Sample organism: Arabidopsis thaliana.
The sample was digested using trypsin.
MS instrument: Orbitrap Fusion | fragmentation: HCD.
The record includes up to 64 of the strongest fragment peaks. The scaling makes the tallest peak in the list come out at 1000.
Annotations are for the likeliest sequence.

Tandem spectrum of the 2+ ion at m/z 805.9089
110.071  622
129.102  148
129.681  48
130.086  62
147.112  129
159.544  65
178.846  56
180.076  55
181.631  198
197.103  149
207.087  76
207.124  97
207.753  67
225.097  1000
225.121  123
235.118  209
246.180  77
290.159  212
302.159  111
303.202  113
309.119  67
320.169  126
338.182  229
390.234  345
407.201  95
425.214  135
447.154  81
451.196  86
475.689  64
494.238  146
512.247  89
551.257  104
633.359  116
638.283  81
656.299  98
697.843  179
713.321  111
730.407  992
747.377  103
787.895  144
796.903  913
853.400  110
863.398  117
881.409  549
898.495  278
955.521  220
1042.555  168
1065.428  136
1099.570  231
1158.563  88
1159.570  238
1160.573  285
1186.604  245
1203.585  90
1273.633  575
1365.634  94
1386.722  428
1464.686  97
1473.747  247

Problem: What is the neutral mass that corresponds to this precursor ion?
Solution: 1609.803 Da, where the mass equals 2 times (m/z − 1.00728).

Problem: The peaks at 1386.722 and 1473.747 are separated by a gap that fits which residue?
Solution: The peaks are 87.025 apart, matching serine (S) with residue mass 87.032.

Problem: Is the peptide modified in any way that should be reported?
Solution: No, nothing to report.

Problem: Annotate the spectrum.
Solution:
mz,ion
110.071,imm. H
129.102,y1-18
130.086,y1-17
147.112,y1
197.103,a2
207.087,b2-18
225.097,b2
246.180,y2
303.202,y3
320.169,b3-18
338.182,b3
390.234,y4
407.201,b4-18
425.214,b4
494.238,b5-18
512.247,b5
551.257,b6-18
633.359,y7
638.283,b7-18
656.299,b7
713.321,b8
730.407,y8
796.903,parent-18^2
863.398,b10-18
881.409,b10
898.495,y10
955.521,y11
1042.555,y12
1099.570,y13
1186.604,y14
1203.585,b14-18
1273.633,y15
1365.634,b16
1386.722,y16
1473.747,y17

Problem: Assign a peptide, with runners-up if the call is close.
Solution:
1. HSISSGSGPAPGSVSGVK - 0.99

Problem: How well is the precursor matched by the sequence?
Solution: Computed m/z 805.9103, giving -1.7 ppm error.

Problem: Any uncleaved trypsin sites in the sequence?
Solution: No missed sites.

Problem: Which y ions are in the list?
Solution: y1, y2, y3, y4, y7, y8, y10, y11, y12, y13, y14, y15, y16 and y17.